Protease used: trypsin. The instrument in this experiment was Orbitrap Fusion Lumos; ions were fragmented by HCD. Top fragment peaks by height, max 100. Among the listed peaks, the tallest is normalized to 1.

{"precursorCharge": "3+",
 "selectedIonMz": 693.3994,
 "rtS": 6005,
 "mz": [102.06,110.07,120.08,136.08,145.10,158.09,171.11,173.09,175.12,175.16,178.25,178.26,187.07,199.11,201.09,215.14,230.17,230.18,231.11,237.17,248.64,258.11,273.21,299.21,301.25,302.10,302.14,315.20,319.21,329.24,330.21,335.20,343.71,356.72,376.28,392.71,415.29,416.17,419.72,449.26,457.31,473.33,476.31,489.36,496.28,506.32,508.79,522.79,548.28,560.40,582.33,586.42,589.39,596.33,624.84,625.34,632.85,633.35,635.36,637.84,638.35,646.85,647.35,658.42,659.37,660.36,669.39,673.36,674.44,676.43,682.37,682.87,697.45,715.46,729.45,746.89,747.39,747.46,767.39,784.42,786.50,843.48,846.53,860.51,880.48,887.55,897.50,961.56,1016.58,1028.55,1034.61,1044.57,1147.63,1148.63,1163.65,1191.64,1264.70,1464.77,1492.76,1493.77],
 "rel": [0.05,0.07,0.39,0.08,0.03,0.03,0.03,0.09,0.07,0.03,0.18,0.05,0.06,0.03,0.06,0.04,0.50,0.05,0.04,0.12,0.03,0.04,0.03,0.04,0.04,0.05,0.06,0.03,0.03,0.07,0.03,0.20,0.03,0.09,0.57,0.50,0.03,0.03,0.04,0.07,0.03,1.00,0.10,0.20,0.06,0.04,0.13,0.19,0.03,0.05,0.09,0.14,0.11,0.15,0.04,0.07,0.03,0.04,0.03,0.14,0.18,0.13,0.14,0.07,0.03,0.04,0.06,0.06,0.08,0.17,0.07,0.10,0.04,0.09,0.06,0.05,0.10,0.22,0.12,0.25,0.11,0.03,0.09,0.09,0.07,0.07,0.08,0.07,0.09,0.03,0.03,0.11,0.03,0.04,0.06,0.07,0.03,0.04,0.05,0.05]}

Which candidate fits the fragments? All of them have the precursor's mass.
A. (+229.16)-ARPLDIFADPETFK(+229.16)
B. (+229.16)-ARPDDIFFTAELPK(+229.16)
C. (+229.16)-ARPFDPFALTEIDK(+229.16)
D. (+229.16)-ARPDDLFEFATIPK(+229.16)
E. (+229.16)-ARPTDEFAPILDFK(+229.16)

It is B, (+229.16)-ARPDDIFFTAELPK(+229.16). Match counts for b and y ions: 2 for A, 23 for B, 3 for C, 16 for D and 2 for E.

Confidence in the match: 99%
Annotated peaks: y2 at 473.33, y1 at 376.28, whole tag at 230.17, b5^2+ at 392.71, F immonium at 120.08, b5 at 784.42, b4^2+ at 335.20, b7^2+ at 522.79, b9-H2O^2+ isotope at 638.35, b8^2+ at 596.33, b9-H2O^2+ at 637.84, y3 at 586.42, b9^2+ isotope at 647.35, b9^2+ at 646.85, y2^2+ at 237.17, b5-NH3 at 767.39, b7 at 1044.57, y5 at 786.50, b10^2+ isotope at 682.87, a7 at 1016.58, internal-TA at 173.09, y4 at 715.46, b6 at 897.50, b6^2+ at 449.26, b8 at 1191.64, y6 at 887.55, b6-NH3 at 880.48, b10^2+ at 682.37, internal-TAE at 302.14, b10-H2O^2+ at 673.36, a8 at 1163.65, b4 at 669.39, internal-AE at 201.09, E immonium at 102.06, b11^2+ at 746.89, b11 isotope at 1493.77, b11 at 1492.76, a11 at 1464.77, y4-H2O at 697.45, internal-TA-CO at 145.10, y7 at 1034.61, b2 at 457.31, a1 at 273.21